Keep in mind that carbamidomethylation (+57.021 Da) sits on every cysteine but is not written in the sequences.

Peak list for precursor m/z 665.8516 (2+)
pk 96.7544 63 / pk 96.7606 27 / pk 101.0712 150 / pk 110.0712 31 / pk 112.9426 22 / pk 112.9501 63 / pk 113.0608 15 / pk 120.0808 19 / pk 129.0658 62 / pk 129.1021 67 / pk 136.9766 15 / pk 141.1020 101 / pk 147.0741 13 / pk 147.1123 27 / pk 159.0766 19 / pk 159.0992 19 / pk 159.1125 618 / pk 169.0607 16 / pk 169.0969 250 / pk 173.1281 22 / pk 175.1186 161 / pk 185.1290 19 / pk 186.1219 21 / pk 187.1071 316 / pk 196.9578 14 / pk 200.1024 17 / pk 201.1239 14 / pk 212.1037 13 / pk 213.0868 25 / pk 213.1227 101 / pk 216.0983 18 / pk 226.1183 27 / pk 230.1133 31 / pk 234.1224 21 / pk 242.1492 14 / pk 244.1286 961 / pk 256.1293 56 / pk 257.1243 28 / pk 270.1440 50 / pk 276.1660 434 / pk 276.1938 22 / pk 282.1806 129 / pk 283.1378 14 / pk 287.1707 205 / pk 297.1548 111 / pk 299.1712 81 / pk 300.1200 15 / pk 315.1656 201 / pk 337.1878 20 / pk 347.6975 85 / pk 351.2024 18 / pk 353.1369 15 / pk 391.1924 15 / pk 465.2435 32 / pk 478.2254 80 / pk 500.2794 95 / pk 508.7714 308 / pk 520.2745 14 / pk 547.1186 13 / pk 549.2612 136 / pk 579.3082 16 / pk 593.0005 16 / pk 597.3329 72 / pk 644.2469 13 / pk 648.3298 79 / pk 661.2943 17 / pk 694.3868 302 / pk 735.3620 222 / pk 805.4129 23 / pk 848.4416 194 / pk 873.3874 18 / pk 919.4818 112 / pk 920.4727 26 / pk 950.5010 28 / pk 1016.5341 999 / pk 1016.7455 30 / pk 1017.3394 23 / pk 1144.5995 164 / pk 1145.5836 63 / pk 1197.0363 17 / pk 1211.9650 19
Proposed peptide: SVGAPALSVASDTR 99%
Modified residues: none | Molecular formula: C55H95N17O21 | Calculated mass: 1329.6888 Da | Precursor error: -0.1 ppm | Explained intensity: 75% | Backbone bonds with an ion: 12 of 13 | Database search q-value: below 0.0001 | Source protein: Eukaryotic translation initiation factor 4H (TRIADDRAFT_51503, B3RJK9) | Residues: 207-220 | Neutral mass: 1329.689 Da | Order taken from the database: S1-V2
Annotation: int. GA-CO 101.0712, int. GA 129.0658, int. AS 159.0766, a2 159.1125, b2-H2O 169.0969, int. LS-CO 173.1281, y1 175.1186, int. AL 185.1290, b2 187.1071, int. LS 201.1239, b3-H2O 226.1183, b3 244.1286, y2 276.1660, int. PAL 282.1806, a4 287.1707, b4-H2O 297.1548, b4 315.1656, y3 391.1924, b6-H2O 465.2435, y4 478.2254, y10^2 508.7714, y5 549.2612, y6 648.3298, y7 735.3620, y8 848.4416, y9 919.4818, y10 1016.5341, y12 1144.5995

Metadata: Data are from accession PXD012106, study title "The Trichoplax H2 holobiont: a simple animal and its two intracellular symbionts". Origin (species): Trichoplax sp. H2. The sample: material: whole animals. The proteins underwent trypsin digestion. Setup: Q Exactive, HCD.